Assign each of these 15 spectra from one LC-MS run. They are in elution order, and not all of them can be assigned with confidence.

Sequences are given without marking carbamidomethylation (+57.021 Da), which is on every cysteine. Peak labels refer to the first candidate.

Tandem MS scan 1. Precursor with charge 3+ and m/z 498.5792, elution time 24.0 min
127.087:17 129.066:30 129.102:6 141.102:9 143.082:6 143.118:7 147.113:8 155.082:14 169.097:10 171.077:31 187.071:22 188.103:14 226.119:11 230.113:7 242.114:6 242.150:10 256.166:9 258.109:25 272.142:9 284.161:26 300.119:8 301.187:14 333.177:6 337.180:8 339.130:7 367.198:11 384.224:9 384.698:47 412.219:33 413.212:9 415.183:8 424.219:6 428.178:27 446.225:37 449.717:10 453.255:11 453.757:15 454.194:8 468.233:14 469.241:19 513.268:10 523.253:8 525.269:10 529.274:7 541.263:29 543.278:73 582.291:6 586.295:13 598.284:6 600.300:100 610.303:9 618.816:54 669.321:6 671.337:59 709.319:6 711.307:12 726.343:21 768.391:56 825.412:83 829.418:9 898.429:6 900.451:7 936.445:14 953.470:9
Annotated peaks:
* 127.087 = GP-CO internal
* 129.066 = b2
* 129.102 = y1-H2O
* 141.102 = PA-CO internal
* 143.082 = P[+15.9949]G-CO internal
* 147.113 = y1
* 155.082 = GP internal
* 169.097 = PA internal
* 171.077 = P[+15.9949]G internal
* 187.071 = GE internal
* 226.119 = GPA internal
* 230.113 = a3
* 242.150 = LQ internal
* 258.109 = b3
* 272.142 = y5^2
* 284.161 = P[+15.9949]GL internal
* 300.119 = GEP[+15.9949] internal
* 333.177 = y3
* 384.698 = y8^2
* 412.219 = P[+15.9949]GLQ internal
* 413.212 = y9^2
* 428.178 = b5
* 446.225 = y4
* 468.233 = y10-H2O^2
* 469.241 = P[+15.9949]GLQG internal
* 513.268 = a6
* 523.253 = b6-H2O
* 525.269 = y5-H2O
* 541.263 = b6
* 543.278 = y5
* 582.291 = y6-H2O
* 600.300 = y6
* 610.303 = y13-NH3^2
* 618.816 = y13^2
* 669.321 = b7
* 671.337 = y7
* 709.319 = b8-NH3
* 726.343 = b8
* 768.391 = y8
* 825.412 = y9
* 936.445 = y10-NH3
* 953.470 = y10
Peptide matches:
  AGEP[+15.9949]GLQGPAGPP[+15.9949]GEK, probability 0.75
Precursor neutral mass: 1492.716 Da

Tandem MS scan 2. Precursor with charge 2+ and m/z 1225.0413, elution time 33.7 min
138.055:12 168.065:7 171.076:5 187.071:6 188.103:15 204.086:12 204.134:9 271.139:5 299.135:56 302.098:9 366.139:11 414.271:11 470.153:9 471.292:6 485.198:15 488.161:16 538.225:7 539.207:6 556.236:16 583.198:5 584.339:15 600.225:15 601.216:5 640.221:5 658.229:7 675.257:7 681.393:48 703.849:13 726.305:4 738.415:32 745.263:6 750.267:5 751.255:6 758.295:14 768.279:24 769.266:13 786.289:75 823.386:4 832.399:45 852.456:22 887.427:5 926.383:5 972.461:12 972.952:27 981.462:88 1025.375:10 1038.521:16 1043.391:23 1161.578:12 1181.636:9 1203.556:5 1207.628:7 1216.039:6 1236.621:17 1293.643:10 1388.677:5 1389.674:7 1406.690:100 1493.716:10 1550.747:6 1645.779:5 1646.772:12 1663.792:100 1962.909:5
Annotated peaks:
* 171.076 = P[+15.9949]G internal
* 187.071 = b2
* 204.134 = y2
* 299.135 = P[+15.9949]GQ internal
* 302.098 = b3
* 414.271 = y4
* 470.153 = b5-H2O
* 471.292 = y5
* 488.161 = b5
* 556.236 = P[+15.9949]GQP[+15.9949]GS internal
* 583.198 = b6-H2O
* 584.339 = y6
* 640.221 = b7-H2O
* 658.229 = b7
* 681.393 = y7
* 703.849 = y15^2
* 738.415 = y8
* 758.295 = a8
* 768.279 = b8-H2O
* 769.266 = b8-NH3
* 786.289 = b8
* 832.399 = y18^2
* 852.456 = y9
* 887.427 = y19-H2O^2
* 972.461 = y21-H2O^2
* 972.952 = y21-NH3^2
* 981.462 = y21^2
* 1025.375 = b11-H2O
* 1038.521 = y11
* 1043.391 = b11
* 1216.039 = prec-H2O^2
* 1236.621 = y13
* 1293.643 = y14
* 1388.677 = y15-H2O
* 1389.674 = y15-NH3
* 1406.690 = y15
* 1493.716 = y16
* 1550.747 = y17
* 1645.779 = y18-H2O
* 1646.772 = y18-NH3
* 1663.792 = y18
Peptide matches:
  GEDGEP[+15.9949]GQP[+15.9949]GSP[+15.9949]GPTGENGPP[+15.9949]GPLGK, probability 0.75
Precursor neutral mass: 2448.068 Da

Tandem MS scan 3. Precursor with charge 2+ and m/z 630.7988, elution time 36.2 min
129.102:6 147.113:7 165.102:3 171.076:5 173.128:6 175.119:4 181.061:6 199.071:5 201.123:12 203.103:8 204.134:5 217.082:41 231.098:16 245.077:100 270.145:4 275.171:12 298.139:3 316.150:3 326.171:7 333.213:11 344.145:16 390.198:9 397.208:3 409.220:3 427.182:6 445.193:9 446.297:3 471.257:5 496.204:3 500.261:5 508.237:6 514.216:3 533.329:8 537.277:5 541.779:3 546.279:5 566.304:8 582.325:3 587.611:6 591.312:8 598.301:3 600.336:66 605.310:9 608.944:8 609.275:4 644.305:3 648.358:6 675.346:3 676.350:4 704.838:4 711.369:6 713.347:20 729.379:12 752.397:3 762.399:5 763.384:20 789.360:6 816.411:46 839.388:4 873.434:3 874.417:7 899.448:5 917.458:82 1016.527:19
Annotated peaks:
* 129.102 = y1-H2O
* 147.113 = y1
* 173.128 = VT-CO internal
* 201.123 = VT internal
* 204.134 = y2
* 217.082 = a2
* 245.077 = b2
* 275.171 = y3
* 316.150 = a3
* 326.171 = PLN[+0.9840] internal
* 344.145 = b3
* 390.198 = y4
* 397.208 = PLN[+0.9840]A internal
* 427.182 = b4-H2O
* 445.193 = b4
* 514.216 = b5-H2O
* 600.336 = y6
* 711.369 = y7-H2O
* 729.379 = y7
* 816.411 = y8
* 899.448 = y9-H2O
* 917.458 = y9
* 1016.527 = y10
Peptide matches:
  DEVTSEPLN[+0.9840]AGK, probability 0.99
Modified residues: deamidation on N9
Precursor neutral mass: 1259.583 Da

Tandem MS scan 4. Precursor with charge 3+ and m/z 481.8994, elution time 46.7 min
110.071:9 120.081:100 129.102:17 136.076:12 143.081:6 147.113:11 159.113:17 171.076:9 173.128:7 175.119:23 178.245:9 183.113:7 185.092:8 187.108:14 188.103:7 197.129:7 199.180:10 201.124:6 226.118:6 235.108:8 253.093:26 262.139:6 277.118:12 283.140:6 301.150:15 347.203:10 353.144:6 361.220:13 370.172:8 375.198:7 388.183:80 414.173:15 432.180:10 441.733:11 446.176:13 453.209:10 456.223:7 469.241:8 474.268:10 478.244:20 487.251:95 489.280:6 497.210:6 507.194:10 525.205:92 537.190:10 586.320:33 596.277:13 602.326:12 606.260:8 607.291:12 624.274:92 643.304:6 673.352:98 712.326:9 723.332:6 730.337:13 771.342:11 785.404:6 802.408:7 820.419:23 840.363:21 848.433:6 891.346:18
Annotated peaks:
* 110.071 = imm H
* 120.081 = imm F
* 129.102 = y1-H2O
* 147.113 = y1
* 187.108 = y2-NH3
* 235.108 = FS internal
* 253.093 = b2
* 283.140 = y3-H2O
* 301.150 = y3
* 370.172 = y4-H2O
* 388.183 = y4
* 469.241 = y5-H2O
* 487.251 = y5
* 497.210 = a5
* 507.194 = b5-H2O
* 525.205 = b5
* 586.320 = y6
* 596.277 = a6
* 606.260 = b6-H2O
* 624.274 = b6
* 673.352 = y7
* 771.342 = b7
* 802.408 = y8-H2O
* 820.419 = y8
* 840.363 = b8-H2O
Peptide matches:
  DHSGQVFSVVSN[-17.0265]GK, probability 0.60
Precursor neutral mass: 1442.676 Da

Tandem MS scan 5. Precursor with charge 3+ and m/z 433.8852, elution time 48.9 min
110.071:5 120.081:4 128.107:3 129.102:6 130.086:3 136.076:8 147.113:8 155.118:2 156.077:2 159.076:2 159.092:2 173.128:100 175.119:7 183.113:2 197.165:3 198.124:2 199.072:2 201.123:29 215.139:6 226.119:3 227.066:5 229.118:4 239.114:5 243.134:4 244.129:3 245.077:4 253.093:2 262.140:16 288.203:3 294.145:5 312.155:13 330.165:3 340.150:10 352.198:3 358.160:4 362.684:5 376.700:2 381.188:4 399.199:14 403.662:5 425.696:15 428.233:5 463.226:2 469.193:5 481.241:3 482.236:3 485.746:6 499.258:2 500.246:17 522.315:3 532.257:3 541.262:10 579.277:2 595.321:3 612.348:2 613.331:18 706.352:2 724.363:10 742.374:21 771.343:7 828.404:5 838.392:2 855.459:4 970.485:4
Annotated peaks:
* 110.071 = imm H
* 129.102 = y1-H2O
* 130.086 = y1-NH3
* 147.113 = y1
* 173.128 = a2
* 183.113 = b2-H2O
* 201.123 = b2
* 215.139 = LT internal
* 227.066 = ED-H2O internal
* 229.118 = DL internal
* 239.114 = TH internal
* 243.134 = LE internal
* 244.129 = y2-H2O
* 245.077 = ED internal
* 253.093 = HN[+0.9840] internal
* 262.140 = y2
* 312.155 = b3-H2O
* 330.165 = b3
* 340.150 = LED-H2O internal
* 352.198 = LTH internal
* 358.160 = LED internal
* 362.684 = y6-H2O^2
* 381.188 = y3-H2O
* 399.199 = y3
* 428.233 = y7^2
* 481.241 = Q[+0.9840]LTH internal
* 482.236 = y4-H2O
* 485.746 = y8^2
* 500.246 = y4
* 541.262 = y9-H2O^2
* 595.321 = y5-H2O
* 613.331 = y5
* 724.363 = y6-H2O
* 742.374 = y6
* 855.459 = y7
* 970.485 = y8
Peptide matches:
  SLEDLQ[+0.9840]LTHN[+0.9840]K, probability 0.99
Modified residues: deamidation on Q6 and deamidation on N10
Precursor neutral mass: 1298.634 Da

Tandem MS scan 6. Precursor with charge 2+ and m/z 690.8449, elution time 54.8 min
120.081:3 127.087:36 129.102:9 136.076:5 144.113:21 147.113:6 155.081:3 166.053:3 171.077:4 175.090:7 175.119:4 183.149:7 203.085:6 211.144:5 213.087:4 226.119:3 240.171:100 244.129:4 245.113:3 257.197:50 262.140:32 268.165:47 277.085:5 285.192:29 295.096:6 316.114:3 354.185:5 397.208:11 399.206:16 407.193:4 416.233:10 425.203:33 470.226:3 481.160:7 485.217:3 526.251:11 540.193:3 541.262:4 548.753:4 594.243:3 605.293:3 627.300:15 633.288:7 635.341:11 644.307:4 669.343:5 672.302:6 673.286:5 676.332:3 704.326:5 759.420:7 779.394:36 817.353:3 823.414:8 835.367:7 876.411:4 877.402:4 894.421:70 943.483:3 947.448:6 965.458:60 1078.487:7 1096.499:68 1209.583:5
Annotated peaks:
* 127.087 = GP-CO internal
* 129.102 = y1-H2O
* 136.076 = imm Y
* 144.113 = a1
* 147.113 = y1
* 155.081 = GP internal
* 175.090 = MA-CO internal
* 183.149 = PI-CO internal
* 203.085 = MA internal
* 211.144 = PI internal
* 244.129 = y2-H2O
* 245.113 = y2-NH3
* 257.197 = a2
* 262.140 = y2
* 268.165 = b2-NH3
* 285.192 = b2
* 399.206 = b3-NH3
* 407.193 = y3-H2O
* 416.233 = b3
* 425.203 = y3
* 548.753 = y10^2
* 605.293 = y11^2
* 635.341 = y5
* 672.302 = b6-NH3
* 779.394 = y7
* 876.411 = y8-H2O
* 877.402 = y8-NH3
* 894.421 = y8
* 947.448 = y9-H2O
* 965.458 = y9
* 1078.487 = y10-H2O
* 1096.499 = y10
* 1209.583 = y11
Peptide matches:
  K[+43.0058]IMADSGPIYDK, probability 0.90
Modified residues: carbamylation on K1
Precursor neutral mass: 1379.675 Da

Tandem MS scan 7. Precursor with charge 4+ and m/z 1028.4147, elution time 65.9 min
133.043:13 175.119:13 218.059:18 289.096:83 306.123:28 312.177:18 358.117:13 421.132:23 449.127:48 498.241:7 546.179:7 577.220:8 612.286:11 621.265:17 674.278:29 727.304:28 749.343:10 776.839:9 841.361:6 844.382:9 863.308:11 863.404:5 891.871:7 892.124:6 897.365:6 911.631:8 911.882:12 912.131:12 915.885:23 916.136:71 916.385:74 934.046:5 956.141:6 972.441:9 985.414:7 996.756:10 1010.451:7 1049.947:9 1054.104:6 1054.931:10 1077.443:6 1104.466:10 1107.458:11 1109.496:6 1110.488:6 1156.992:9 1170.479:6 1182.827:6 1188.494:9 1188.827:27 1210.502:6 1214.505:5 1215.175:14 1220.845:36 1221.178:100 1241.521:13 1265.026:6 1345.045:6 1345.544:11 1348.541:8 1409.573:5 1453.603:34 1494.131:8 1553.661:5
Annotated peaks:
* 133.043 = a1
* 175.119 = y1
* 218.059 = b2
* 289.096 = b3
* 312.177 = y2
* 421.132 = a4
* 449.127 = b4
* 498.241 = y4
* 546.179 = b5
* 577.220 = PGYSGN[+0.9840] internal
* 612.286 = y5
* 621.265 = y10^2
* 727.304 = y12^2
* 749.343 = y6
* 776.839 = y13^2
* 841.361 = y14^2
* 863.308 = b8
* 985.414 = y16^2
* 1010.451 = y8
* 1049.947 = y17^2
* 1107.458 = y18^2
* 1156.992 = y19^2
* 1170.479 = y9
* 1188.494 = y31^3
* 1188.827 = y31^3 isotope
* 1214.505 = y20^2
* 1220.845 = y32^3
* 1221.178 = y32^3 isotope
* 1241.521 = y10
* 1265.026 = y21^2
* 1345.045 = y22^2
* 1345.544 = y22^2 isotope
* 1453.603 = y12
* 1494.131 = y25^2
Peptide matches:
  CGACPPGYSGN[+0.9840]GIQCTDVDECKEVPDACFNHNGEHR as its M+2 isotope, probability 0.85
Modified residues: deamidation on N11
Precursor neutral mass: 4109.630 Da (M+2 peak)

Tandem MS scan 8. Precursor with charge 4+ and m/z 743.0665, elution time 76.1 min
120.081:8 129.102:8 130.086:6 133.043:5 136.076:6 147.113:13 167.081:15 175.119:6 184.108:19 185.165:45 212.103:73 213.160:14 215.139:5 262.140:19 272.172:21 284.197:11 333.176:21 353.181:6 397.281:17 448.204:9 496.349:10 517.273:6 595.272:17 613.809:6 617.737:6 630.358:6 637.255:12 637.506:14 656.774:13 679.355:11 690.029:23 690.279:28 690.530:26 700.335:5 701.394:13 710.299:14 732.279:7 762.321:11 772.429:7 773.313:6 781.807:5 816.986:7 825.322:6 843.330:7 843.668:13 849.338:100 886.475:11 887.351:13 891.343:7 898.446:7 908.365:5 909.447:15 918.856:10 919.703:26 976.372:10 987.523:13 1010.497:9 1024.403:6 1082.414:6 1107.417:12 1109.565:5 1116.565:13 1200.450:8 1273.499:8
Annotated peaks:
* 120.081 = imm F
* 129.102 = y1-H2O
* 130.086 = y1-NH3
* 133.043 = imm C(cam)
* 147.113 = y1
* 185.165 = a2
* 213.160 = b2
* 262.140 = y2
* 333.176 = y3
* 448.204 = y4
* 595.272 = y5
* 690.029 = y25^4
* 690.279 = y25^4 isotope
* 690.530 = y25^4 2nd isotope
* 710.299 = y6
* 781.807 = y14^2
* 816.986 = y22^3
* 825.322 = y7
* 849.338 = y23^3
* 887.351 = y24^3
* 908.365 = y16-H2O^2
* 919.703 = y25^3
* 1273.499 = y23^2
Peptide matches:
  LVPNPGQEDADRDGVGDVCQDDFDADK plus a sodium ion in place of a proton (+21.982 Da), site not determined, probability 0.40
Precursor neutral mass: 2968.237 Da

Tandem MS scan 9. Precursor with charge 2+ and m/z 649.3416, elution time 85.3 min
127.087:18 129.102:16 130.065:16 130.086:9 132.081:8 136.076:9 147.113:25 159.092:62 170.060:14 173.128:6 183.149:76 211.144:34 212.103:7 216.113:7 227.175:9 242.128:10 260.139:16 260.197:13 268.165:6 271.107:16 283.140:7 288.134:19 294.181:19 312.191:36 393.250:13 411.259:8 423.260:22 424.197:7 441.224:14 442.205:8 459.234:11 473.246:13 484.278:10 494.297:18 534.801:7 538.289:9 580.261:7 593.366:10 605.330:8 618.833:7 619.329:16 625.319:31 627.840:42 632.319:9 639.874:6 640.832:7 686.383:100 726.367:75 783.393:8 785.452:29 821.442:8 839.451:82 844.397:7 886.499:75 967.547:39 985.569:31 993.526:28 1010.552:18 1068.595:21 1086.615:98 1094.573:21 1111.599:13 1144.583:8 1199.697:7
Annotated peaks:
* 129.102 = y1-H2O
* 130.086 = y1-NH3
* 136.076 = imm Y
* 147.113 = y1
* 159.092 = imm W
* 260.139 = a2
* 260.197 = y2
* 288.134 = b2
* 423.260 = y3
* 441.224 = b3-H2O
* 442.205 = b3-NH3
* 459.234 = b3
* 538.289 = y4
* 625.319 = y5
* 640.832 = prec-NH3^2
* 726.367 = y6
* 821.442 = y7-H2O
* 839.451 = y7
* 993.526 = y8-NH3
* 1010.552 = y8
* 1094.573 = y9-NH3
* 1111.599 = y9
Peptide matches:
  WTK[+43.0058]LTSDYLK, probability 0.90
Modified residues: carbamylation on K3
Precursor neutral mass: 1296.669 Da

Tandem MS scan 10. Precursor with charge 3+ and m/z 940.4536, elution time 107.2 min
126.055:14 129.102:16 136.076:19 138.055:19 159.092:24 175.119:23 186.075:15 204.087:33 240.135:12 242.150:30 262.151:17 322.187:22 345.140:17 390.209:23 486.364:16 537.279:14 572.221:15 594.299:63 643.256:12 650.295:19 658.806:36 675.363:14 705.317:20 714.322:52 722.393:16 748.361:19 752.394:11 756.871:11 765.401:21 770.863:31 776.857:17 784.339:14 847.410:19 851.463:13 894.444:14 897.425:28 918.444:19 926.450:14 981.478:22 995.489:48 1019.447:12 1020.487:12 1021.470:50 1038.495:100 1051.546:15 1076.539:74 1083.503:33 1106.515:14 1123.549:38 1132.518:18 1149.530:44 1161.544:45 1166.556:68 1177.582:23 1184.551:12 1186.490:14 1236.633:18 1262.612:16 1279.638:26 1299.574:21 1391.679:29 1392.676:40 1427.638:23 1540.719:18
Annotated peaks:
* 159.092 = imm W
* 175.119 = y1
* 242.150 = b2
* 262.151 = y2
* 345.140 = TDQ internal
* 390.209 = y3
* 537.279 = y4
* 594.299 = y5
* 650.295 = b11^2
* 705.317 = b12-H2O^2
* 714.322 = b12^2
* 765.401 = y6
* 770.863 = b13^2
* 784.339 = b7
* 894.444 = y7
* 897.425 = b8
* 981.478 = y8
* 1020.487 = y9-H2O
* 1021.470 = y9-NH3
* 1038.495 = y9
* 1083.503 = b9
* 1149.530 = y10-NH3
* 1166.556 = y10
* 1184.551 = b10
* 1262.612 = y11-NH3
* 1279.638 = y11
* 1299.574 = b11
* 1427.638 = b12
* 1540.719 = b13
Peptide matches:
  LQSGTHCLWTDQLLQGSEK[+43.0058]GFQSR, probability 0.90
Modified residues: carbamylation on K19
Precursor neutral mass: 2818.339 Da

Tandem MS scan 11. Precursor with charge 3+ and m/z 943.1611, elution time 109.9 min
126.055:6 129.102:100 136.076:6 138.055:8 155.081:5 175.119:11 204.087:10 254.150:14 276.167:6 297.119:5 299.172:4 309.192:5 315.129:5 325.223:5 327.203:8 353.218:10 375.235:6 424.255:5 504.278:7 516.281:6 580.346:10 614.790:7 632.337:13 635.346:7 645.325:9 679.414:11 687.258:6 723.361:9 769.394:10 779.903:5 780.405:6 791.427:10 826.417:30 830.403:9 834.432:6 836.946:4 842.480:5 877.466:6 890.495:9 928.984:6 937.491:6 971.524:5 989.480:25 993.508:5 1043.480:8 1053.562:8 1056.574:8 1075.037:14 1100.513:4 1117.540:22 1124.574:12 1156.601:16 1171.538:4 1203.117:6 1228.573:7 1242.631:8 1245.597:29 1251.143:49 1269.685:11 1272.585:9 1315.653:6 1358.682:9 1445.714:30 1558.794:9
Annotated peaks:
* 136.076 = imm Y
* 155.081 = PG internal
* 175.119 = y1
* 254.150 = PGV internal
* 276.167 = y2
* 297.119 = EGQ-H2O internal
* 299.172 = GQL internal
* 309.192 = b3-H2O
* 315.129 = EGQ internal
* 327.203 = b3
* 353.218 = PGVV internal
* 375.235 = y3
* 424.255 = b4
* 504.278 = y4
* 516.281 = PGVVY internal
* 580.346 = b6
* 614.790 = y10-NH3^2
* 632.337 = y5
* 635.346 = b12^2
* 645.325 = PGVVYE internal
* 679.414 = b7
* 723.361 = y12^2
* 769.394 = y6
* 779.903 = y13^2
* 780.405 = y13^2 isotope
* 826.417 = y7
* 834.432 = y22^3
* 842.480 = b8
* 928.984 = y16^2
* 937.491 = prec-NH3^3
* 971.524 = b9
* 989.480 = y8
* 993.508 = y17^2
* 1075.037 = y18^2
* 1100.513 = y9-NH3
* 1117.540 = y9
* 1124.574 = y19^2
* 1156.601 = b11
* 1228.573 = y10-NH3
* 1242.631 = y22-NH3^2
* 1245.597 = y10
* 1251.143 = y22^2
* 1269.685 = b12
* 1358.682 = y11
* 1445.714 = y12
* 1558.794 = y13
Peptide matches:
  [+27.9949]-GLKPGVVYEGQLISIQQYGHQEVTR, probability 0.75
Precursor neutral mass: 2826.461 Da

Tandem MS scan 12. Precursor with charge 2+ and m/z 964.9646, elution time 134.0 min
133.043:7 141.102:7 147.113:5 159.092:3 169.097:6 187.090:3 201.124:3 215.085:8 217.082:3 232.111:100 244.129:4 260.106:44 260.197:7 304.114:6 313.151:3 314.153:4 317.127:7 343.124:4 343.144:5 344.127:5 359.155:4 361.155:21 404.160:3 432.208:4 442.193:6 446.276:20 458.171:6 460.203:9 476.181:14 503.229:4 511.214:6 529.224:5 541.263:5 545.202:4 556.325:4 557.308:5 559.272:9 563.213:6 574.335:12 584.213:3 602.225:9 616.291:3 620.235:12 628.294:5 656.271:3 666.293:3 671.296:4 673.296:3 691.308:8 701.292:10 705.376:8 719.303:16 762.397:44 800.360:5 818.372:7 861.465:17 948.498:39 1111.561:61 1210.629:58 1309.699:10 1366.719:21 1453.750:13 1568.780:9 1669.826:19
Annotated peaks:
* 133.043 = a1
* 147.113 = y1
* 159.092 = imm W
* 201.124 = VT internal
* 217.082 = TD internal
* 232.111 = a2
* 244.129 = SGV internal
* 260.106 = b2
* 260.197 = y2
* 304.114 = TDS internal
* 317.127 = GMQ internal
* 343.144 = b3-H2O
* 359.155 = DSGV internal
* 361.155 = b3
* 446.276 = y3
* 458.171 = b4-H2O
* 476.181 = b4
* 545.202 = b5-H2O
* 556.325 = y4-H2O
* 557.308 = y4-NH3
* 559.272 = MQWL internal
* 563.213 = b5
* 574.335 = y4
* 602.225 = b6-H2O
* 620.235 = b6
* 691.308 = a7
* 701.292 = b7-H2O
* 705.376 = y5
* 719.303 = b7
* 762.397 = y6
* 800.360 = b8-H2O
* 818.372 = b8
* 861.465 = y7
* 948.498 = y8
* 1111.561 = y9
* 1210.629 = y10
* 1309.699 = y11
* 1366.719 = y12
* 1453.750 = y13
* 1568.780 = y14
* 1669.826 = y15
Peptide matches:
  CVTDSGVVYSVGMQWLK, probability 0.99
Modified residues: only the fixed ones
Precursor neutral mass: 1927.915 Da

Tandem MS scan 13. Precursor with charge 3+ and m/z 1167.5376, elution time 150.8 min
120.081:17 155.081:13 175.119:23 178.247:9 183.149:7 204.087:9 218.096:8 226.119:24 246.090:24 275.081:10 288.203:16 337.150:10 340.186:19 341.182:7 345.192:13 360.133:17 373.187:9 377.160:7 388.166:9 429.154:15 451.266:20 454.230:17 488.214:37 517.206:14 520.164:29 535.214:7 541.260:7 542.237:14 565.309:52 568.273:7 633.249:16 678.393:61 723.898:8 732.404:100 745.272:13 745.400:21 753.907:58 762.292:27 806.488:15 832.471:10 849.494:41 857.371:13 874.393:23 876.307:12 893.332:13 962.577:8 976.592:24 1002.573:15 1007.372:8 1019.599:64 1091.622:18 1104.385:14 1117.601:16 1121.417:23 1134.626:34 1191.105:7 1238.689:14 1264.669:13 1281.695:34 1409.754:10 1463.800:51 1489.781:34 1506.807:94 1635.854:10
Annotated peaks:
* 120.081 = imm F
* 155.081 = PG internal
* 175.119 = y1
* 218.096 = a2
* 226.119 = PGA internal
* 246.090 = b2
* 275.081 = NC internal
* 288.203 = y2
* 340.186 = PLE internal
* 360.133 = b3
* 373.187 = PGAF internal
* 388.166 = NCI internal
* 451.266 = y3
* 454.230 = NPLE internal
* 488.214 = PGAFD internal
* 517.206 = NCIE internal
* 520.164 = b4
* 541.260 = PLENS internal
* 565.309 = y4
* 633.249 = b5
* 678.393 = y5
* 745.272 = b6-NH3
* 745.400 = y13-NH3^2
* 753.907 = y13^2
* 762.292 = b6
* 832.471 = y6-NH3
* 849.494 = y6
* 876.307 = b7-NH3
* 893.332 = b7
* 962.577 = y7
* 1002.573 = y8-NH3
* 1007.372 = b9
* 1019.599 = y8
* 1104.385 = b10-NH3
* 1117.601 = y9-NH3
* 1121.417 = b10
* 1134.626 = y9
* 1264.669 = y10-NH3
* 1281.695 = y10
* 1409.754 = y12
* 1489.781 = y13-NH3
* 1506.807 = y13
* 1635.854 = y14
Peptide matches:
  NMNCIEMGGNPLENSGFEPGAFDGLK[+43.0058]LNYLR, probability 0.90
Modified residues: carbamylation on K26
Precursor neutral mass: 3499.591 Da

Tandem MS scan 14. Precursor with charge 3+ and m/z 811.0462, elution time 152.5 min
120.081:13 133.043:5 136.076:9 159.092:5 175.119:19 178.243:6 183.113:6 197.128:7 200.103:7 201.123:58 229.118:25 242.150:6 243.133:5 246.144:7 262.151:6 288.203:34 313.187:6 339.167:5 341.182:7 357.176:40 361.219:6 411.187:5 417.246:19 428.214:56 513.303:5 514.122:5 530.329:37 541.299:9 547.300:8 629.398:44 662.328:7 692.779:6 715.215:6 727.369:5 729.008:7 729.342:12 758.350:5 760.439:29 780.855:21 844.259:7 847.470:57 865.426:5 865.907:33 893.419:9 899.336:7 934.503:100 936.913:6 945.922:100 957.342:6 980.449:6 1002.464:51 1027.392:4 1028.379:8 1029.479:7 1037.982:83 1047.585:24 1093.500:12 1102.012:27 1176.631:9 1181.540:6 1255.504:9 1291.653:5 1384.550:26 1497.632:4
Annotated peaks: none
Peptide matches: not identified
Precursor neutral mass: 2430.117 Da

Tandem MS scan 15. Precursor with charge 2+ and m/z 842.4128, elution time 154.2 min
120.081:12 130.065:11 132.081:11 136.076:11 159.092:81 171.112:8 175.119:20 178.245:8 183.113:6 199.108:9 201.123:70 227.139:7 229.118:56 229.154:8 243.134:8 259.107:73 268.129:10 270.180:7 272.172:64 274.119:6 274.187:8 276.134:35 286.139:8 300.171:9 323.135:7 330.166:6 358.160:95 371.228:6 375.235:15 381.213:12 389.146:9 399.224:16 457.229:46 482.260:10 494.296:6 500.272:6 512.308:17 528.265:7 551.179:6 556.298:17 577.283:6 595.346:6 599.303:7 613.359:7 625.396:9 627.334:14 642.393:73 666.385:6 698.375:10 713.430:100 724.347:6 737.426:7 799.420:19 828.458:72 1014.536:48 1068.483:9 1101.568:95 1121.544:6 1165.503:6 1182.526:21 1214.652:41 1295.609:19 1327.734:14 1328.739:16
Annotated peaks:
* 120.081 = imm F
* 159.092 = imm W
* 171.112 = b2
* 270.180 = b3
* 276.134 = y2
* 577.283 = b5
* 724.347 = b6
* 1068.483 = b9
* 1165.503 = b10-NH3
* 1182.526 = b10
* 1295.609 = b11
Peptide matches:
  LGVFCFSQENIIWA, probability 0.90
Modified residues: only the fixed ones
Precursor neutral mass: 1682.811 Da

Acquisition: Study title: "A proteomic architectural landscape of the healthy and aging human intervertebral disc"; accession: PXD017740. Sample source (organism): Homo sapiens. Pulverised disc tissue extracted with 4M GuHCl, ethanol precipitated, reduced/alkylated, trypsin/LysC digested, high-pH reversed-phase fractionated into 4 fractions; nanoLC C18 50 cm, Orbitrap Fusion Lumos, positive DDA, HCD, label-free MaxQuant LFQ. The enzyme used for digestion was trypsin. The peptide ions were fragmented by HCD; the mass spectrometer was Orbitrap Fusion Lumos.